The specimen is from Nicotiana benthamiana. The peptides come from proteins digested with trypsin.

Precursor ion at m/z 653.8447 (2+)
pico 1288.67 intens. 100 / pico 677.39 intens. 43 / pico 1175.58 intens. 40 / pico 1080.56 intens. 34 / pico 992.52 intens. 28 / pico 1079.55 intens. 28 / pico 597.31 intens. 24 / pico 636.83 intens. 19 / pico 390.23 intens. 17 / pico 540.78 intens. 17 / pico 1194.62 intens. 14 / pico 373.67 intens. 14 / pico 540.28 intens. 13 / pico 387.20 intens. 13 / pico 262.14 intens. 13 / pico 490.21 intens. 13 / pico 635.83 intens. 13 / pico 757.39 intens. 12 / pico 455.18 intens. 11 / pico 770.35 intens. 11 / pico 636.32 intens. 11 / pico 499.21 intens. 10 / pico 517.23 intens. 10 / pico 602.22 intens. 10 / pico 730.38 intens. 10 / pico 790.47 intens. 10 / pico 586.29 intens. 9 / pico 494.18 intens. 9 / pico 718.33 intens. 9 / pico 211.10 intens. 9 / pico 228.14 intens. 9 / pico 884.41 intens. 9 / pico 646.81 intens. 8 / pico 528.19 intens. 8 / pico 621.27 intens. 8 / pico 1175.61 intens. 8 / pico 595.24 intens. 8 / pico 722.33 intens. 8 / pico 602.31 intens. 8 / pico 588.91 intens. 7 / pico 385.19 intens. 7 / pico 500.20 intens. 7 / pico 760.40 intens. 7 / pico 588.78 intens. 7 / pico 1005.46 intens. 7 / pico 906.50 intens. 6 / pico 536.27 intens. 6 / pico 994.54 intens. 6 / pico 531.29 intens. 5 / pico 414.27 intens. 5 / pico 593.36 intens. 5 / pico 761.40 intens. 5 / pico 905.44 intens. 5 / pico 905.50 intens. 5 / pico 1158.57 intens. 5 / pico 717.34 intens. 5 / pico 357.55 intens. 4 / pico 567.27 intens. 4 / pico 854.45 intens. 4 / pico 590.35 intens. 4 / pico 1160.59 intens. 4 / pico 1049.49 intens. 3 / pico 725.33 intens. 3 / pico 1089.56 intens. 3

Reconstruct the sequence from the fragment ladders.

With a charge of 2+, the precursor at m/z 653.8447 amounts to 1305.675 Da as a neutral molecule.

y series, read from the C-terminus, starting from water plus a proton (19.018):
y2 262.14: +243.12 = possibly D + K, or R + S (order not shown)
y3 390.23: +128.09 = K
y5 590.35: +200.12 = possibly L/I + S, or T + V (order not shown)
y6 677.39: +87.04 = S
y7 790.47: +113.08 = L/I
y8 905.50: +115.03 = D
y9 992.52: +87.02 = S
y10 1079.55: +87.03 = S
What is left from the last y ion to MH+: 227.13 = possibly A + R, or L/I + N, or Q + V (order not shown)

b ions: N-terminus first, starting mass one proton (1.007):
b2 228.14: +227.13 = possibly A + R, or L/I + N, or Q + V (order not shown)
b 517.23: +289.09 = possibly C(+57.02) + E (order not shown)
b 717.34: +200.11 = possibly L/I + S, or T + V (order not shown)
b 1160.59: +443.25 = unidentified residues
End of the b ladder to MH+ - H2O: 128.08 = K

Joining the ladders at b 1160.59 and y 262.14: 115.04 = D

Combined: {227.13}SSDLS{200.12}KDK. These steps give only the mass of each gap. L stands for leucine or isoleucine, which have the same mass.

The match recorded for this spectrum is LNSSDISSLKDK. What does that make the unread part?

227.13 Da is LN, whose residues add up to 227.127.
200.12 Da is SL, whose residues add up to 200.116.
Total: 1305.678 Da calculated, 1305.675 Da from the precursor.

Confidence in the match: very high, 99%
Peaks accounted for:
- b2-NH3, 211.10
- b2, 228.14
- y2, 262.14
- y3, 390.23
- b5-H2O, 499.21
- b5-NH3, 500.20
- b5, 517.23
- y10++, 540.28
- y10++ iso1, 540.78
- y5, 590.35
- y11++, 597.31
- y6, 677.39
- b7, 717.34
- y7, 790.47
- y8, 905.50
- y9, 992.52
- y10, 1079.55
- y10 iso1, 1080.56
- b11, 1160.59
- y11-H2O, 1175.58